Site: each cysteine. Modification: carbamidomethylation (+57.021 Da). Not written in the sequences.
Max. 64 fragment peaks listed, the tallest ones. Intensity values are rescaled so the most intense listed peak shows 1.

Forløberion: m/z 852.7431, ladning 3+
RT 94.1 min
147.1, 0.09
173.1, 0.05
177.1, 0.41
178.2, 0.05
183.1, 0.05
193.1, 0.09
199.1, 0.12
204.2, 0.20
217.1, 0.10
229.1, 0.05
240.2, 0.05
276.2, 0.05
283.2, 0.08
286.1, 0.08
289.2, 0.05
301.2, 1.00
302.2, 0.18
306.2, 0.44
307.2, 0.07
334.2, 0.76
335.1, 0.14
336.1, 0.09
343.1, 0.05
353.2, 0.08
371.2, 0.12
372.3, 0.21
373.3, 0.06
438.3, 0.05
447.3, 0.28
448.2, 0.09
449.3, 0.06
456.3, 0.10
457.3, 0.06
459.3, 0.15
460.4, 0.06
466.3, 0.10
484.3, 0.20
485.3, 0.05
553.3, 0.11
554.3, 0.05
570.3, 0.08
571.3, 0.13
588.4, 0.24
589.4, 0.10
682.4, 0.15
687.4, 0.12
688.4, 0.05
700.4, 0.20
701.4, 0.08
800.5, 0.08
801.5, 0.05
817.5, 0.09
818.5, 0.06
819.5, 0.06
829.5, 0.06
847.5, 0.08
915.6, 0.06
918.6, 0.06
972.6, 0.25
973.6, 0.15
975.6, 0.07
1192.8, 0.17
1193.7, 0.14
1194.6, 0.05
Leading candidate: GFEIPTN(+0.98)GLSEFAGYGDLVESAPGK [fairly high, 85%]
Modified residues: deamidation on N7; Chemical formula: C115H170N26O40; Monoisotopic mass: 2555.2068 Da; Precursor error: +0.3 ppm; Intensity explained: 63%
Peak identities: {"y1": 147.1, "a2": 177.1, "y2": 204.2, "y3-H2O": 283.2, "y3": 301.2, "a3": 306.2, "b3": 334.2, "y4": 372.3, "y4+i": 373.3, "b4": 447.3, "b4+i": 448.2, "y5": 459.3, "y5+i": 460.4, "y6-H2O": 570.3, "y6-NH3": 571.3, "y6": 588.4, "y6+i": 589.4, "y7": 687.4, "y7+i": 688.4, "y8": 800.5, "b8": 817.5, "y9": 915.6, "y10": 972.6, "y10+i": 973.6, "y12": 1192.8, "y12+i": 1193.7}

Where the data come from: Cleaved with trypsin. Frag. method: HCD. Fragment m/z values are accurate only to about 0.5.